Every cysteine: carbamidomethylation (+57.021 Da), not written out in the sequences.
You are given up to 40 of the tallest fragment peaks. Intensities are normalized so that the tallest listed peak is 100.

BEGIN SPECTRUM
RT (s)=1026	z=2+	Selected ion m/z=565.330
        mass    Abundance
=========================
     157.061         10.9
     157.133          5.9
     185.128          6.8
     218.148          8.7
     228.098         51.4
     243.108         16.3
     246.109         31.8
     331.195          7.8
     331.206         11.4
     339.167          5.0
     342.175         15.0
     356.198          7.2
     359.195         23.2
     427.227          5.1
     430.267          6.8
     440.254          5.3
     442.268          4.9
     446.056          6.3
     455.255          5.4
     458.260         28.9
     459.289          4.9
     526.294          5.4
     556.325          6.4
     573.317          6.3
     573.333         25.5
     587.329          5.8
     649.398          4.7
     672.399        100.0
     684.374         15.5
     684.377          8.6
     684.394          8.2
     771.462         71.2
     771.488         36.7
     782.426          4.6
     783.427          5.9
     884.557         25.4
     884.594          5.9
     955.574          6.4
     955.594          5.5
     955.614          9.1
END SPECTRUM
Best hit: SSALVVNQLAK
Probability correct: 99%
Alternative assignments: none in contention
PTMs: none
Elemental formula: C49H88N14O16
Theoretical neutral mass: 1128.6503 Da
Matched intensity: 75%
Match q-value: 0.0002
Order not shown by the fragments: Q8-L9, A10-K11
Peaks accounted for:
218.148 → y2
459.289 → y4
573.333 → y5
672.399 → y6
771.462 → y7
884.557 → y8
955.594 → y9
246.109 → b3
359.195 → b4
458.260 → b5
442.268 → y4-NH3
157.061 → b2-H2O
228.098 → b3-H2O
440.254 → b5-H2O
331.195 → a4
430.267 → a5
556.325 → parent-H2O(2+)
157.133 → int. AL-CO
185.128 → int. AL
243.108 → int. NQ
342.175 → int. VNQ
427.227 → int. NQLA

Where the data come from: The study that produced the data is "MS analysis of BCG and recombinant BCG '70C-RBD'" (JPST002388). The sample: organism: Mycobacterium bovis BCG; medium: Sauton medium; extract: SDS-PAGE gel band, in-gel trypsin digest. Digestion was done with trypsin. Acquisition instrument: TripleTOF 5600.